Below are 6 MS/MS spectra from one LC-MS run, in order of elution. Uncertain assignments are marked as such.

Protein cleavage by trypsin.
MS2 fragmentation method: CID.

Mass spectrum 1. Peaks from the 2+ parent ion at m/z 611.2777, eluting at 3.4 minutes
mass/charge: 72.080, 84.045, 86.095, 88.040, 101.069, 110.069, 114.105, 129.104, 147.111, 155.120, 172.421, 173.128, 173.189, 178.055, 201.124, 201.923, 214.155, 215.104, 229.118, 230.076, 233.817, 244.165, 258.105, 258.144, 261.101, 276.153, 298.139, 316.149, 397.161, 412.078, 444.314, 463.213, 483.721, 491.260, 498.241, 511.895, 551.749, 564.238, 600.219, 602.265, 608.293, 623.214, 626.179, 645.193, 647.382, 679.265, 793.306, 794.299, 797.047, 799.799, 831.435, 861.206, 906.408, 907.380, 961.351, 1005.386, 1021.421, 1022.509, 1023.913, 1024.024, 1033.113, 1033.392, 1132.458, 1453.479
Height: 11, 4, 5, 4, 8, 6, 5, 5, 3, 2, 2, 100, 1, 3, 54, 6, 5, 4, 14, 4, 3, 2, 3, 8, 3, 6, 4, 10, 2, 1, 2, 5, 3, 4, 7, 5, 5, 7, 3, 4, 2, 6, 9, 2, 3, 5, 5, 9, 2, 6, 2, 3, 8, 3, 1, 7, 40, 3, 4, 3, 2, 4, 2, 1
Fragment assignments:
m/z 173.128: a2
m/z 201.124: b2
m/z 1021.421: y8
m/z 229.118: internal DL
m/z 72.080: imm V
m/z 316.149: b3
m/z 906.408: y7
m/z 258.144: y2-H2O
m/z 564.238: y4
m/z 276.153: y2
m/z 793.306: y6
m/z 86.095: imm L/I
m/z 679.265: y5
m/z 551.749: y9-H2O²⁺
m/z 298.139: b3-H2O
m/z 84.045: imm E-H2O
m/z 230.076: internal NN[Deamidated]
m/z 602.265: p-H2O²⁺
m/z 88.040: imm D
m/z 258.105: internal QE
m/z 147.111: y1
m/z 397.161: y6²⁺
Call: TVDLNN[Deamidated]C[Carbamidomethyl]QEK
Est. probability: 85%
Other possibilities: none close

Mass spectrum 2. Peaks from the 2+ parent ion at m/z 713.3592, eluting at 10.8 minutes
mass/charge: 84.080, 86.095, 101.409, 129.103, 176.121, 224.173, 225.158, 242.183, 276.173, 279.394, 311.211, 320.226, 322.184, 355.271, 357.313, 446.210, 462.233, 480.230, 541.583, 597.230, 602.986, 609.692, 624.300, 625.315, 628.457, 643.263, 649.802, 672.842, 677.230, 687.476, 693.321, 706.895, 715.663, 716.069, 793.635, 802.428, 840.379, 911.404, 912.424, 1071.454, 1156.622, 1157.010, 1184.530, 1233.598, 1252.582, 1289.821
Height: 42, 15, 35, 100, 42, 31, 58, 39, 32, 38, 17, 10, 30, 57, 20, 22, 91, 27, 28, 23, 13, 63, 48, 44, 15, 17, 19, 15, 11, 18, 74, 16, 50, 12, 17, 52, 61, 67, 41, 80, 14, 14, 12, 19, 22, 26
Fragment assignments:
m/z 1071.454: y9
m/z 911.404: y8
m/z 840.379: y7
m/z 225.158: b2-NH3
m/z 355.271: b3
m/z 802.428: b7
m/z 624.300: y5
m/z 84.080: imm K-NH3
m/z 242.183: b2
m/z 224.173: b2-H2O
m/z 1233.598: b11-H2O
m/z 86.095: imm L/I
m/z 1184.530: y10
Call: KLIC[Carbamidomethyl]ATN[Deamidated]GQTYR
Est. probability: 80%
Other possibilities: none close

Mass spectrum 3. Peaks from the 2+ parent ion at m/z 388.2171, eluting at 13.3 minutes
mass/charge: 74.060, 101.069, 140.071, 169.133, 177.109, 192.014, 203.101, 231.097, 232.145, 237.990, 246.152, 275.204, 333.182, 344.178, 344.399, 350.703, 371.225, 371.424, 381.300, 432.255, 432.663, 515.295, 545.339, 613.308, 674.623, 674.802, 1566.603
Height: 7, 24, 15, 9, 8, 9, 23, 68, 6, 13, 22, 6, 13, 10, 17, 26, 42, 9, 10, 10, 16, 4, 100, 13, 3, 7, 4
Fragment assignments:
m/z 545.339: y5
m/z 231.097: b2
m/z 371.225: internal LVTG
m/z 203.101: a2
m/z 333.182: y3
m/z 432.255: y4
m/z 344.178: b3
m/z 74.060: a1
m/z 232.145: y2
Call: TELVTGR
Est. probability: 95%
Other possibilities: none close

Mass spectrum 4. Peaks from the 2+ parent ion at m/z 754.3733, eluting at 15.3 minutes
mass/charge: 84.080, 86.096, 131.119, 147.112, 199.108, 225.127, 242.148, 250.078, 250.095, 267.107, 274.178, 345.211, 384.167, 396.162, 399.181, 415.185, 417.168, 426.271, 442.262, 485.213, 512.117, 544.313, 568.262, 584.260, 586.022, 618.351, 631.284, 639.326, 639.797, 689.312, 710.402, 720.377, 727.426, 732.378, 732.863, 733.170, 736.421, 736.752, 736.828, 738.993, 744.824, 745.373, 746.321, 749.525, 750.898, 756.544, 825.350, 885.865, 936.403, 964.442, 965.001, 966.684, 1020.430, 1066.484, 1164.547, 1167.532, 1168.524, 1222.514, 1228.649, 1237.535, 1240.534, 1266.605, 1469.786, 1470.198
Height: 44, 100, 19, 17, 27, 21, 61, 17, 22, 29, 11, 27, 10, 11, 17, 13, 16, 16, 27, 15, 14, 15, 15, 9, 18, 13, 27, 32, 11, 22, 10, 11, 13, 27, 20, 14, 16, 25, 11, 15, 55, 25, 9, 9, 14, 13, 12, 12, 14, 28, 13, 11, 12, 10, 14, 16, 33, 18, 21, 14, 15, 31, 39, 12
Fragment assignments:
m/z 86.096: imm L/I
m/z 242.148: b2
m/z 84.080: imm K-NH3
m/z 1266.605: y12
m/z 964.442: b9
m/z 442.262: b4
m/z 345.211: y3
m/z 745.373: p-H2O²⁺
m/z 689.312: y13-NH3²⁺
m/z 225.127: b2-NH3
m/z 147.112: y1
m/z 1167.532: y11
m/z 736.421: b7-H2O
m/z 544.313: y5
m/z 825.350: y8
m/z 1066.484: y10
m/z 584.260: y11²⁺
Call: IQVTIQAGDQAPTK with a calcium ion in place of two protons (+37.947 Da) (unlocalised)
Est. probability: 90%
Other possibilities: none close

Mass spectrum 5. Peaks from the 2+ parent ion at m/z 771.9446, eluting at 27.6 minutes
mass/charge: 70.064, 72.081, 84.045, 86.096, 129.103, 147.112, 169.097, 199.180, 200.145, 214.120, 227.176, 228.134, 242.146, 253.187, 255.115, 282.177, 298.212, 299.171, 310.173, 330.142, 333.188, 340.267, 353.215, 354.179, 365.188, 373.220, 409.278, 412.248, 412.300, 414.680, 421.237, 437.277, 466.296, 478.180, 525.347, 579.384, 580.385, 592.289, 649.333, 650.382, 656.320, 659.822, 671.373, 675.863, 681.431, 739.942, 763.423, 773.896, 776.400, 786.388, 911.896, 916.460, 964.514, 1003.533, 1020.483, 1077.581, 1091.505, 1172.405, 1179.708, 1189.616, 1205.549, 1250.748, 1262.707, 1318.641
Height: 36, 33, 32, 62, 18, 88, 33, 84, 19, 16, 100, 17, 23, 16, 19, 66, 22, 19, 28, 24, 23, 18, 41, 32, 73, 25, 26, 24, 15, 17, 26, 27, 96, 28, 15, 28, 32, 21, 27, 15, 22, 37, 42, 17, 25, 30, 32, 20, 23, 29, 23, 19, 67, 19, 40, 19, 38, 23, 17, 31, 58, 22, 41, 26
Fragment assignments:
m/z 466.296: b5
m/z 147.112: y1
m/z 365.188: y3
m/z 964.514: y9
m/z 282.177: b3
m/z 86.096: imm L/I
m/z 353.215: b4
m/z 70.064: imm P
m/z 169.097: b2
m/z 72.081: imm V
m/z 763.423: p-NH3²⁺
m/z 739.942: p-CH4SO²⁺
m/z 579.384: b6
m/z 649.333: y6
m/z 298.212: internal LAL
m/z 1077.581: y10
m/z 299.171: internal IAN
m/z 129.103: y1-H2O
Call: PALALITTIANVAM[Oxidation]K
Est. probability: 99%
Other possibilities: none close

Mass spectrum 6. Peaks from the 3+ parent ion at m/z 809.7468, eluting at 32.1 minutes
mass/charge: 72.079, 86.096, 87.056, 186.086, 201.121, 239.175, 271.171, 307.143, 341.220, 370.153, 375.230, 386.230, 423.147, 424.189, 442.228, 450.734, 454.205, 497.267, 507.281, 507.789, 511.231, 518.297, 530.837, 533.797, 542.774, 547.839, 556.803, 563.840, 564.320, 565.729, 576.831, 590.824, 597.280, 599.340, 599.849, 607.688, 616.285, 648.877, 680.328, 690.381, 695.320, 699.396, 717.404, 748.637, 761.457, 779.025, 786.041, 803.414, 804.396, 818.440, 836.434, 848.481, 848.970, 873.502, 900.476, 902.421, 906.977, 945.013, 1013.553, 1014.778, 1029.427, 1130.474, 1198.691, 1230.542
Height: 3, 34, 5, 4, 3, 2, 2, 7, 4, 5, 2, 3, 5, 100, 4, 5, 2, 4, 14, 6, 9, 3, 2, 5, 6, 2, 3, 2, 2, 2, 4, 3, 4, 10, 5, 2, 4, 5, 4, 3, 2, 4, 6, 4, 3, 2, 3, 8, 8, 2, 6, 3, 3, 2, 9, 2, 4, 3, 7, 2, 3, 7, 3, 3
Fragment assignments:
m/z 86.096: imm L/I
m/z 507.281: b9²⁺
m/z 599.340: b11²⁺
m/z 511.231: y4
m/z 900.476: b8
m/z 803.414: p-H2O³⁺
m/z 1130.474: y10
m/z 307.143: y2
m/z 1013.553: b9
m/z 836.434: b16²⁺
m/z 87.056: imm N
m/z 648.877: b12²⁺
m/z 450.734: b8²⁺
m/z 699.396: b13²⁺
m/z 442.228: b8-NH3²⁺
m/z 72.079: imm V
m/z 590.824: b11-NH3²⁺
m/z 1029.427: y9
m/z 454.205: y3
Call: RNSMLIANLLAVTGGC[Carbamidomethyl]LMGFC[Carbamidomethyl]K at M+1
Est. probability: 90%
Other possibilities: none close